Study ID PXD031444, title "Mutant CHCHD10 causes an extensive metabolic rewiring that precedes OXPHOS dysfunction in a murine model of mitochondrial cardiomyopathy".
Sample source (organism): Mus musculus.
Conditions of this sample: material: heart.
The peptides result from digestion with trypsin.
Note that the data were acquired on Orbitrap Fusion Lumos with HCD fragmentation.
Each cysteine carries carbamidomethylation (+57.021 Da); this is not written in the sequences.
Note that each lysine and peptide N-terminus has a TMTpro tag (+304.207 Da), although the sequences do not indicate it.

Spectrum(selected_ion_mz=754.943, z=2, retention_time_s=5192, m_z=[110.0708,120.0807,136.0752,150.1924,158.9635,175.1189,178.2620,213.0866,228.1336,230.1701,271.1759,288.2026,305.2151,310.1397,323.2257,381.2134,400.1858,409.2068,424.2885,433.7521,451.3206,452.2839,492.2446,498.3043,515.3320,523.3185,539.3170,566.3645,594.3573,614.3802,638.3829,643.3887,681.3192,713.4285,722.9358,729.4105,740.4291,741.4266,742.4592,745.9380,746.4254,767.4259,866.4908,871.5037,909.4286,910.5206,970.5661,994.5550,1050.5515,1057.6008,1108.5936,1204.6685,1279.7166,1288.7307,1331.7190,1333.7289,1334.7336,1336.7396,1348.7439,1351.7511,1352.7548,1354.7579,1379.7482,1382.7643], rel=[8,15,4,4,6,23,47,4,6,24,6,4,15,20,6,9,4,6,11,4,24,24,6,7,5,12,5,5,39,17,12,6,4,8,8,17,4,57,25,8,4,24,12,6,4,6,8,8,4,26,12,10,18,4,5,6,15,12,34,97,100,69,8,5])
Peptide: FSVEVQNLLR
Probability: 99%
Modified residues: only the fixed ones
Elemental formula: C62[13C]7H114N16[15N]2O19
Calculated monoisotopic mass: 1507.8683 Da
Intensity explained: 27%
Source protein: Adhesion G protein-coupled receptor E5 (Adgre5, Q9Z0M6)
Residues: 282-291
Taxon: Mus musculus
Observed mass: 1507.871 Da
Interpreted peaks: {"120.0807": "imm(F)", "175.1189": "y1", "271.1759": "y2-NH3", "288.2026": "y2", "305.2151": "cleaved tag", "424.2885": "a1", "452.2839": "b1", "498.3043": "y4-NH3", "515.3320": "y4", "539.3170": "b2", "638.3829": "b3", "643.3887": "y5", "742.4592": "y6", "745.9380": "prec-H2O^2+", "746.4254": "prec-NH3^2+", "767.4259": "b4", "866.4908": "b5", "871.5037": "y7", "970.5661": "y8", "994.5550": "b6", "1057.6008": "y9", "1108.5936": "b7", "1204.6685": "b8-NH3"}